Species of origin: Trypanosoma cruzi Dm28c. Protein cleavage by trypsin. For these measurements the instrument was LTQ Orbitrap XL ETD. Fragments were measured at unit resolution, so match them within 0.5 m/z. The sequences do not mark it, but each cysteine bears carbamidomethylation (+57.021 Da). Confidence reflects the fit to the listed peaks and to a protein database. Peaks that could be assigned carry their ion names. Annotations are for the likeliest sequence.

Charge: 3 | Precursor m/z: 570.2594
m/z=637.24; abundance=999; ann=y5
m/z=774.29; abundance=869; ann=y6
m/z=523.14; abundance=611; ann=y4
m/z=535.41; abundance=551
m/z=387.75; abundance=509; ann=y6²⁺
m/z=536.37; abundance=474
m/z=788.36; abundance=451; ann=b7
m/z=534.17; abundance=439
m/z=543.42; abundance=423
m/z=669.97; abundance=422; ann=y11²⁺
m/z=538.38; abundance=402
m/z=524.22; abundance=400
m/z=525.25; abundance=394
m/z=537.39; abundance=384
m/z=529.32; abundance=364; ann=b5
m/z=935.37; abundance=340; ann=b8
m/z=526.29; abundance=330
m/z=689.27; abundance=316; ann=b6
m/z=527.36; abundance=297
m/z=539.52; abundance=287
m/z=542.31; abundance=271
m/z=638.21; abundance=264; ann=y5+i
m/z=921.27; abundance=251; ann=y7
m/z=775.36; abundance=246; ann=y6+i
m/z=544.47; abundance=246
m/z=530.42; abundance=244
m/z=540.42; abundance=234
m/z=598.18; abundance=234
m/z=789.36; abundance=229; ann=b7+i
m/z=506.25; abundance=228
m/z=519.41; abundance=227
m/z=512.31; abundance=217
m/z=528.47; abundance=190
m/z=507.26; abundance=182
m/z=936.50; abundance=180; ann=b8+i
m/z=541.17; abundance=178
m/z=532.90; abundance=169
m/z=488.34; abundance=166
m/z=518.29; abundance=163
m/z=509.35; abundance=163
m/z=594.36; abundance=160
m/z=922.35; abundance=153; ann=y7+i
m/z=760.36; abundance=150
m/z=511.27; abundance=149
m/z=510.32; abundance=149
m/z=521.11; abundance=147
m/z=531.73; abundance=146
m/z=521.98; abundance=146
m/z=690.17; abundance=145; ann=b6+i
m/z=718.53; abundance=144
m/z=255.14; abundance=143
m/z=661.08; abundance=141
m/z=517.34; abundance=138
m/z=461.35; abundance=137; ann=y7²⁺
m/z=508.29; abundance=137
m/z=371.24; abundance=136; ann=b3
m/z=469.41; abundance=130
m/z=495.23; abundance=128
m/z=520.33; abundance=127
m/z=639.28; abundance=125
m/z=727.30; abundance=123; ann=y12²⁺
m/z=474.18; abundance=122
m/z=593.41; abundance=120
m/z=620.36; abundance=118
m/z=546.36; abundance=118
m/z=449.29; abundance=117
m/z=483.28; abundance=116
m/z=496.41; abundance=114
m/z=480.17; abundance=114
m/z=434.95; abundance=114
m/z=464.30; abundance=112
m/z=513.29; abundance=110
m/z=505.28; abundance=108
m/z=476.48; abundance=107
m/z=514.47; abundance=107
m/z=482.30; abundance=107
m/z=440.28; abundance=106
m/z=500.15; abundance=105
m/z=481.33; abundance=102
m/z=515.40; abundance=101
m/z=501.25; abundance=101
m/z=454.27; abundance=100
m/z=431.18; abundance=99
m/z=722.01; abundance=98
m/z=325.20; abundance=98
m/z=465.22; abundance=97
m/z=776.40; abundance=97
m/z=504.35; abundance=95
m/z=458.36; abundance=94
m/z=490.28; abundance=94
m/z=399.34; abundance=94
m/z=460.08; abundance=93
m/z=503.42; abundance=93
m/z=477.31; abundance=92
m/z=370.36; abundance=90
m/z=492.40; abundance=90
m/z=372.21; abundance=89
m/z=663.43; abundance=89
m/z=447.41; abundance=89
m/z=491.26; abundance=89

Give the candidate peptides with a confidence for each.
RVDSACVFHNCSTR (99%)

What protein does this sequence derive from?
Delta-1-pyrroline-5-carboxylate synthase (TCDM_02659, V5B5L8), residues 665 to 678.

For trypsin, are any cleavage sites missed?
1 altogether: after R1.

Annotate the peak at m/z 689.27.
The ion at m/z 689.27 is b6, corresponding to the first 6 residues (RVDSAC), charge 1+.

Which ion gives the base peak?
m/z 637.24 = y5; the last 5 residues (NCSTR), charge 1+.